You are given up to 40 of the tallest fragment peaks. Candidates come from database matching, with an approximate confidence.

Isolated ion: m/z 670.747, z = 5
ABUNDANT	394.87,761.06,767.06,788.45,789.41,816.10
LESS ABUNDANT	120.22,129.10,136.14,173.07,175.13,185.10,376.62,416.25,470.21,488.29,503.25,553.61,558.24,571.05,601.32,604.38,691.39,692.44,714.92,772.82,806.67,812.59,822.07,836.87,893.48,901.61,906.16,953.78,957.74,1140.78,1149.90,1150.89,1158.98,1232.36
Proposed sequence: MDKLLGELHNLRDQHLNNSSFVPSTSLQR (90%)
Modifications: none
Formula: C143H233N45O46S
Cleavages seen: 12 of 28
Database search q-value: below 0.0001
Protein match: Pericentriolar material 1 protein (Pcm1, Q9R0L6)
Residues: 410-438
Taxon: Mus musculus
Order not shown by the fragments: M1-L4, G6-L16, L27-Q28
Marked peaks: y1 (175.13), y3 (416.25), y4 (503.25), y5 (604.38), y6 (691.39), y7 (788.45), y7^2 (394.87), b4 (488.29), b5 (601.32), b16^2 (957.74), b18^3 (714.92), b20^2 (1158.98), b20^3 (772.82), b21^2 (1232.36), b21^3 (822.07), b4-H2O (470.21), imm(F) (120.22), y6 13C (692.44), y7 13C (789.41)

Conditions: The sample was prepared from Mus musculus. Recorded for this sample: strain: TX1072 female embryonic stem cell line or derived clone; material: embryonic stem cell nuclear extract; extract: anti-FLAG immunoprecipitation, on-bead digest. Digestion protease: trypsin. Spectra from Orbitrap Fusion, fragmentation method HCD. Fragment tolerance: 0.5 m/z.